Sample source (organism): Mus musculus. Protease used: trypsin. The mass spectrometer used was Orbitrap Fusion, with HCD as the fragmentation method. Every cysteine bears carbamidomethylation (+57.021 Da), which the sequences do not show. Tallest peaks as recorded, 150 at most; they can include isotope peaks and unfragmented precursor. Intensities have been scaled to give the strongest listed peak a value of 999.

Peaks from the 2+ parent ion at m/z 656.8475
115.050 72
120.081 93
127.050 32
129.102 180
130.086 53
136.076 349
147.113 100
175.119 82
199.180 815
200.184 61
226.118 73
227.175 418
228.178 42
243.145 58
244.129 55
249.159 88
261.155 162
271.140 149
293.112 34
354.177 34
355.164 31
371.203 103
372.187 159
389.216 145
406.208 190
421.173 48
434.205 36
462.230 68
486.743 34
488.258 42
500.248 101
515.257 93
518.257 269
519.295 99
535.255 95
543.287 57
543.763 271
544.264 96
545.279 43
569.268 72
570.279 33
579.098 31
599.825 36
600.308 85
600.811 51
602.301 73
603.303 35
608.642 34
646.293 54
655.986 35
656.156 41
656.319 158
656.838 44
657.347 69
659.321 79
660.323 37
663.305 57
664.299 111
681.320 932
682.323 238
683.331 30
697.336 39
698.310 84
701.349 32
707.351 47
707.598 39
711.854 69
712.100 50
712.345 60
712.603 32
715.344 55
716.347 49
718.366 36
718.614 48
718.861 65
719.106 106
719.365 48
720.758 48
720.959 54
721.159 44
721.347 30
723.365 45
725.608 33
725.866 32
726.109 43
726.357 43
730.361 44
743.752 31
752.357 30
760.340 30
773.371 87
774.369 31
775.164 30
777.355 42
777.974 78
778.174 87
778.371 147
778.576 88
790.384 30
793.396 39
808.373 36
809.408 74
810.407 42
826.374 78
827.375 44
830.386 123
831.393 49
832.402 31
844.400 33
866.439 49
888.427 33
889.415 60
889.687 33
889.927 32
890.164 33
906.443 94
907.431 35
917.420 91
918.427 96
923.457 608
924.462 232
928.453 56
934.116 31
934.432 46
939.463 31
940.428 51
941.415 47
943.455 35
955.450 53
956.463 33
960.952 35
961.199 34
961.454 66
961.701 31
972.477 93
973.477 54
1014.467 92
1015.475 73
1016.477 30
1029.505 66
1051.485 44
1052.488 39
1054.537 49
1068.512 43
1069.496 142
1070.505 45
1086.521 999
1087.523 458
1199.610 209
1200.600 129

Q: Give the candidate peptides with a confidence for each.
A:
#1 ILYK(gg)YEQNK	0.99

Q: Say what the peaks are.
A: 147.113 is y1 +K | 261.155 is y2 +N | 389.216 is y3 +Q | 518.257 is y4 +E | 681.320 is y5 +Y | 923.457 is y6 +K(gg) | 462.230 is y6²⁺ | 1086.521 is y7 +Y | 543.763 is y7²⁺ | 1199.610 is y8 +L | 600.308 is y8²⁺ | 227.175 is b2 +IL | 129.102 is y1-H2O | 130.086 is y1-NH3 | 243.145 is y2-H2O | 244.129 is y2-NH3 | 371.203 is y3-H2O | 372.187 is y3-NH3 | 500.248 is y4-H2O | 663.305 is y5-H2O | 664.299 is y5-NH3 | 1068.512 is y7-H2O | 1069.496 is y7-NH3 | 535.255 is y7-NH3²⁺ | 199.180 is a2 | 293.112 is internal YE | 406.208 is internal YK(gg) | 421.173 is internal YEQ | 519.295 is internal LYK(gg) | 569.268 is internal YK(gg)Y | 698.310 is internal YK(gg)YE | 136.076 is Imm-Y | 200.184 is a2 isotope | 228.178 is b2 isotope | 544.264 is y7²⁺ isotope | 600.811 is y8²⁺ isotope | 682.323 is y5 isotope | 683.331 is y5 2nd isotope | 924.462 is y6 isotope | 1070.505 is y7-NH3 isotope | 1087.523 is y7 isotope